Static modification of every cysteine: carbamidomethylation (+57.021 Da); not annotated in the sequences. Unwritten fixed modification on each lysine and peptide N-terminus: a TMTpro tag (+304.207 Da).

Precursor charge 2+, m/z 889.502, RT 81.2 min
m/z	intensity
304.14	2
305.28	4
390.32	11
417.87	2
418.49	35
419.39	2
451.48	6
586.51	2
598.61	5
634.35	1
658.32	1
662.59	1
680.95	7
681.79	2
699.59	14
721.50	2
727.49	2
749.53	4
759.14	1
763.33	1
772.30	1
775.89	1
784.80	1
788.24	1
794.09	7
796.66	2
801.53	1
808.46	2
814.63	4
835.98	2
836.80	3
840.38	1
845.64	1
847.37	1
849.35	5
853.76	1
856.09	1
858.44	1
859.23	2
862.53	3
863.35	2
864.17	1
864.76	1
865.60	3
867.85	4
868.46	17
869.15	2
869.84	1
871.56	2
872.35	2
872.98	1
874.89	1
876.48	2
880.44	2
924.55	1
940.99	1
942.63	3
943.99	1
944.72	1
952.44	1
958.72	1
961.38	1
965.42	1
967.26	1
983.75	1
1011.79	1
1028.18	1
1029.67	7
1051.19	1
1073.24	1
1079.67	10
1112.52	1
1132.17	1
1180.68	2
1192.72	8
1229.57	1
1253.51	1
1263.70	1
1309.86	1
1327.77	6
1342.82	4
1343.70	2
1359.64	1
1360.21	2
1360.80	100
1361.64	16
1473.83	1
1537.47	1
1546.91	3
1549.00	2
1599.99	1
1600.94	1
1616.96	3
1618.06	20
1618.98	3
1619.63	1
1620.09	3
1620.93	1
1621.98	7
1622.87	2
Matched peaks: 451.48 y1 | 598.61 y2 | 699.59 y3 | 814.63 y4 | 942.63 y5 | 1029.67 y6 | 1192.72 y7 | 1360.80 y9 | 680.95 y9(2+) | 418.49 b1 | 586.51 b3 | 749.53 b4 | 1079.67 b7 | 1180.68 b8 | 1327.77 b9 | 796.66 y4-18 | 1342.82 y9-18 | 390.32 a1 | 419.39 b1 isotope | 1343.70 y9-18 isotope | 1361.64 y9 isotope
Possible identities:
  IPAYSQDTFK [firm]
Calculated monoisotopic mass: 1776.9907 Da; Share of listed intensity explained: 59%; Bond coverage: 8 of 9; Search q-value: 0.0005; Peptide ends: one end was not made by the enzyme; Stretches of unproven order: P2-A3

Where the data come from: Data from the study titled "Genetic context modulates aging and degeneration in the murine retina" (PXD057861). The origin of the sample is Mus musculus. Protein digestion was performed with trypsin. Spectra were acquired by CID fragmentation; the instrument was Orbitrap Eclipse. Low-resolution MS/MS; allow 0.5 m/z on fragment masses.